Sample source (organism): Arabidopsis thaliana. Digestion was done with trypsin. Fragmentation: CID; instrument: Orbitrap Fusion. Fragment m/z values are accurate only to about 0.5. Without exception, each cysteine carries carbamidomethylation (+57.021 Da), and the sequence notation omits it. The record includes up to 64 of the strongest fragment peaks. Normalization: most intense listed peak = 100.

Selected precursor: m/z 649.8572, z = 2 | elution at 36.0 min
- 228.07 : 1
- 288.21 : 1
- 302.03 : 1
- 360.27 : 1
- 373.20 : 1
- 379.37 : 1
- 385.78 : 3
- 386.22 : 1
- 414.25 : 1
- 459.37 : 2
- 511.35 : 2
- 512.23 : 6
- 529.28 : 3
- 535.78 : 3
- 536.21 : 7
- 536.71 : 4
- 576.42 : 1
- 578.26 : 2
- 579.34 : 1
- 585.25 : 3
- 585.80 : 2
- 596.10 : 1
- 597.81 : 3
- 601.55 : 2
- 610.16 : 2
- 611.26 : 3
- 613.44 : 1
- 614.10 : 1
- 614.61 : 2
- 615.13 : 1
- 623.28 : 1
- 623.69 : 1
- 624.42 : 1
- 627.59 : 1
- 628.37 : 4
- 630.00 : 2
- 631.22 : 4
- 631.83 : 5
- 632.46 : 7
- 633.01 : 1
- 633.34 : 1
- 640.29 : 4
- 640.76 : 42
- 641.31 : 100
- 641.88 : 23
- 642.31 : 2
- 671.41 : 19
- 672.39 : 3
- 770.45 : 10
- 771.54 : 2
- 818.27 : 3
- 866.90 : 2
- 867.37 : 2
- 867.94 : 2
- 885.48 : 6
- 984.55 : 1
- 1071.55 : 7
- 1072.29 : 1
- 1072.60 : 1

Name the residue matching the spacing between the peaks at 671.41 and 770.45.
The two peaks differ by 99.04; this matches valine (V), residue mass 99.07.

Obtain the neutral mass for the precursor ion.
The m/z less the proton mass (1.00728), all multiplied by 2, is 1297.700 Da.

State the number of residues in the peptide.
The peptide has 12 residues.

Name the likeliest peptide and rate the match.
QVSVDVPDVKGR [high]

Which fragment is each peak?
385.78 y7²⁺, 511.35 b5-H2O, 512.23 b5-NH3, 529.28 b5, 536.21 y10²⁺, 611.26 b6-NH3, 628.37 b6, 640.76 prec-H2O²⁺, 671.41 y6, 672.39 y6 isotope, 770.45 y7, 771.54 y7 isotope, 885.48 y8, 1071.55 y10

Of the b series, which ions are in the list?
b5 and b6.

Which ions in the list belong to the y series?
y6, y7, y8 and y10.